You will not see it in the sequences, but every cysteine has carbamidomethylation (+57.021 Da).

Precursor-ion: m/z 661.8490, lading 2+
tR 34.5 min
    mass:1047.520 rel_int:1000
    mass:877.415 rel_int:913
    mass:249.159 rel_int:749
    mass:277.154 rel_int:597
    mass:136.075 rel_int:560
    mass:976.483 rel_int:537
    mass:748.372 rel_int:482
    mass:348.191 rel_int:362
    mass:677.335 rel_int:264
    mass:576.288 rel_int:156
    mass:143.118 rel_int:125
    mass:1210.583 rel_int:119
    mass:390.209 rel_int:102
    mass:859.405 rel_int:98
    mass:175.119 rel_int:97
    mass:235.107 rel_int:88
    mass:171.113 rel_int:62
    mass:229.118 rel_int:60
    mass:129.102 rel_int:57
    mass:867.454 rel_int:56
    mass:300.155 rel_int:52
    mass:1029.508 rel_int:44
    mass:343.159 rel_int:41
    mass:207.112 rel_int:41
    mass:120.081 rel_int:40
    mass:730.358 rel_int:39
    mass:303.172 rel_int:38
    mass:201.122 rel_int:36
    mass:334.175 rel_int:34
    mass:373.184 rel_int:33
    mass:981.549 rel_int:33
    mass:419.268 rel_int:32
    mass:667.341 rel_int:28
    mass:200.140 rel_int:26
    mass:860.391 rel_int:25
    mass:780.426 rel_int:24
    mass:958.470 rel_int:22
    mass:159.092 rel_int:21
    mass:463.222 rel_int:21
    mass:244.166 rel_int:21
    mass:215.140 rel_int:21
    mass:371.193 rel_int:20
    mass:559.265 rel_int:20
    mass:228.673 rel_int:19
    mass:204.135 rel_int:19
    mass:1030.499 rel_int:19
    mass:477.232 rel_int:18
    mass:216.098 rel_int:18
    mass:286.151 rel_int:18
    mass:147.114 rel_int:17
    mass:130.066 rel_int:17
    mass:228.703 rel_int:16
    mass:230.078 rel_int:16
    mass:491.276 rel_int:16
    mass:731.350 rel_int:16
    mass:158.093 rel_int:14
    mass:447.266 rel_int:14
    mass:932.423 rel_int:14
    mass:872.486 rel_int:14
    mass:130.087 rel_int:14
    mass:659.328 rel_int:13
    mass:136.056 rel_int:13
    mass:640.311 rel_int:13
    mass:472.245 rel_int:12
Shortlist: {"LDNLSLSYNVGK": "probable, 90%"}
Modified residues: none
Molecular formula: C58H95N15O20
Calculated monoisotopic mass: 1321.6878 Da
Explained intensity: 13%
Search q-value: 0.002
Peak labels: {"imm(Y)": 136.08, "b2": 229.12, "y1-H2O": 129.10, "y8": 867.45, "b3": 343.16, "a2": 201.12, "y6^2": 334.18, "y6": 667.34, "y7": 780.43, "y2": 204.14, "y1": 147.11, "y1-NH3": 130.09}

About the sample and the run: Enzyme used for proteolysis: trypsin. Precursors were fragmented using HCD; instrument: Q Exactive HF.